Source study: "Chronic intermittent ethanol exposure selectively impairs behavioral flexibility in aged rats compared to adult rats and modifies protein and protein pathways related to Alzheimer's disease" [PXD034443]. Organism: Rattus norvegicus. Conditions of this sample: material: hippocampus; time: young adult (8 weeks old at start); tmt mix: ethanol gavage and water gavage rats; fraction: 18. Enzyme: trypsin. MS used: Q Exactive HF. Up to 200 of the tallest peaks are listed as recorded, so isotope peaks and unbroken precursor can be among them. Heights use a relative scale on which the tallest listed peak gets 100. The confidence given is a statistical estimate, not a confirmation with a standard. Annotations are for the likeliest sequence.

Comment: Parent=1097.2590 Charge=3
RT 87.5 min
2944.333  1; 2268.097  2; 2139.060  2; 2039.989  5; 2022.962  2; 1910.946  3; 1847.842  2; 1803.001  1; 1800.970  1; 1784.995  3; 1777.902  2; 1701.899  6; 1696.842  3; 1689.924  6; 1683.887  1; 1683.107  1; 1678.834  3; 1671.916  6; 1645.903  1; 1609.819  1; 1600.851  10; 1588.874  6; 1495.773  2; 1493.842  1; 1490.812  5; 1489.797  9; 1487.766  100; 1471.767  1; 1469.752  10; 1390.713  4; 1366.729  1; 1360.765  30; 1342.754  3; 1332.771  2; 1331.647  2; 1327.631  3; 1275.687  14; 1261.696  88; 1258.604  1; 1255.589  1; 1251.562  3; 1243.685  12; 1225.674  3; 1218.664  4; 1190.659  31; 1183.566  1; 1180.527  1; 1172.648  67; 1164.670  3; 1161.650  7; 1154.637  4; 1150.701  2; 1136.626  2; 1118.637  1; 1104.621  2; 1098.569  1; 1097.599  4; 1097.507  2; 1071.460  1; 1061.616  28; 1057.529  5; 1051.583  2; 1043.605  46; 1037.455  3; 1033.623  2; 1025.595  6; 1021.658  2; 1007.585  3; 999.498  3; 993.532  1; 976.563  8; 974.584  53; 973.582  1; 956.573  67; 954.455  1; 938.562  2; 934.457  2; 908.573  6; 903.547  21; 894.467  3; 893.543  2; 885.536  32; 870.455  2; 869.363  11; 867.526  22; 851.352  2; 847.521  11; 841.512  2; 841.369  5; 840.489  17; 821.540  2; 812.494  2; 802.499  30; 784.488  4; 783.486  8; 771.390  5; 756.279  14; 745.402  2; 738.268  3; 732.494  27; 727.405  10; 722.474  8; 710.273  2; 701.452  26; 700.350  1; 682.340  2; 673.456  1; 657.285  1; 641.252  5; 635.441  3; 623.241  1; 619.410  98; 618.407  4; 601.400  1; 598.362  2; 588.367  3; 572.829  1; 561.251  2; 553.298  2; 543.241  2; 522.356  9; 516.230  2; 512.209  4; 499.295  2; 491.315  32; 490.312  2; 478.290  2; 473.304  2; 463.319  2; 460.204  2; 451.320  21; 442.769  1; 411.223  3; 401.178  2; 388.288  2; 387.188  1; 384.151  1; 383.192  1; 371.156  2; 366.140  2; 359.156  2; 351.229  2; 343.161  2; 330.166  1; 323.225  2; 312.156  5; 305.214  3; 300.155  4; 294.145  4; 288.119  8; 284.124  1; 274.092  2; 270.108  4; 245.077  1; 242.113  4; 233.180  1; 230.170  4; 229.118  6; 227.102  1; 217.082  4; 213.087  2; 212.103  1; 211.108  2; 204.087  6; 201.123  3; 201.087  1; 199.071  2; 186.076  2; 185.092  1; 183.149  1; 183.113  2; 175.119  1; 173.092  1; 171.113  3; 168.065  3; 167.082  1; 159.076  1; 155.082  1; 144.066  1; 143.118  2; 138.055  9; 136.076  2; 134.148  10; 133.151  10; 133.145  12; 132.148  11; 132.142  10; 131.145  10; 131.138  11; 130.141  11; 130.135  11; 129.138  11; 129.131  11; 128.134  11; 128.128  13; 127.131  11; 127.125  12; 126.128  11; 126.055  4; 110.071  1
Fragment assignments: 451.32 y1, 522.36 y2, 619.41 y3, 732.49 y4, 847.52 y5, 976.56 y6, 1104.62 y7, 1161.65 y8, 1218.66 y9, 1275.69 y10, 1390.71 y11, 1487.77 y12, 1600.85 y13, 1701.90 y14, 1800.97 y15, 491.32 b2, 588.37 b3, 701.45 b4, 802.50 b5, 903.55 b6, 974.58 b7, 1061.62 b8, 1190.66 b9, 1261.70 b10, 1360.77 b11, 1489.80 b12, 1588.87 b13, 1689.92 b14, 1803.00 b15, 601.40 y3-18, 1469.75 y12-18, 1683.89 y14-18, 473.30 b2-18, 885.54 b6-18, 956.57 b7-18, 1043.61 b8-18, 1172.65 b9-18, 1243.69 b10-18, 1342.75 b11-18, 1671.92 b14-18, 1785.00 b15-18, 463.32 a2, 673.46 a4, 1033.62 a8, 1332.77 a11, 143.12 AV-28 internal, 155.08 TA-18 internal, 159.08 AS internal, 171.11 AV internal, 173.09 TA internal, 183.11 VT-18 internal, 185.09 PD-28 internal, 199.07 SE-18 internal, 201.09 EA internal, 201.12 VT internal, 211.11 VE-18 internal, 213.09 PD internal, 217.08 SE internal, 229.12 VE internal, 245.08 ED internal, 270.11 PDG internal, 288.12 ASE internal, 300.16 EAV internal, 312.16 EVT-18 internal, 330.17 EVT internal, 359.16 ASEA internal, 383.19 LPDG internal, 384.15 PDGGG internal, 387.19 SEAV internal, 512.21 PDGGGQ internal, 305.21 cleaved tag, 126.13 tag reporter, 127.13 tag reporter, 127.13 tag reporter, 128.13 tag reporter, 128.13 tag reporter, 129.13 tag reporter, 129.14 tag reporter, 130.14 tag reporter, 130.14 tag reporter, 131.14 tag reporter, 131.15 tag reporter, 132.14 tag reporter, 132.15 tag reporter, 133.15 tag reporter, 133.15 tag reporter, 134.15 tag reporter, 1490.81 b12 13C
Interpretation: (+304.21)-SVPLTTASEAVEVTLPDGGGQEDLPAK(+304.21)
P(correct): 99%
Not ruled out: none found
PTMs: a TMTpro tag on the N-terminus and a TMTpro tag on K27; Molecular formula: C131[13C]14H239N31[15N]4O50; Monoisotopic mass: 3288.7586 Da; Mass error: -1.0 ppm; Backbone bonds with an ion: 25 of 26; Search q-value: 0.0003; From protein: Transforming, acidic coiled-coil containing protein 2 (Tacc2, A0A0G2K598); Location: 2132-2158; Neutral mass: 3288.755 Da; Stretches of unproven order: S1-V2